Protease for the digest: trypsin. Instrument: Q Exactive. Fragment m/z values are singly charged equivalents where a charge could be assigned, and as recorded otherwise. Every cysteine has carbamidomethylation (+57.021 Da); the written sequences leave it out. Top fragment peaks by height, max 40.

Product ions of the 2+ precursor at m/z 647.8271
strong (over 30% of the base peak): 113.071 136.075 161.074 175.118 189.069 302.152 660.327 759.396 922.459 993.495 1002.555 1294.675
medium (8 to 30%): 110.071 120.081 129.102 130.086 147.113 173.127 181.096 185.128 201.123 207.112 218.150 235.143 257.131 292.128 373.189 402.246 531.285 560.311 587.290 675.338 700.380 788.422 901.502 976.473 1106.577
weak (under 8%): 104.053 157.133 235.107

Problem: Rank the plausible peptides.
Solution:
1) GMLAYVEEVQR - 0.99

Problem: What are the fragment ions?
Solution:
* 104.053 = immonium M
* 136.075 = immonium Y
* 157.133 = int(LA-28)
* 161.074 = a2
* 175.118 = y1
* 185.128 = int(LA)
* 189.069 = b2
* 207.112 = int(AY-28)
* 235.107 = int(AY)
* 302.152 = b3
* 373.189 = b4
* 402.246 = y3
* 531.285 = y4
* 660.327 = y5
* 759.396 = y6
* 922.459 = y7
* 976.473 = y8-17
* 993.495 = y8
* 1106.577 = y9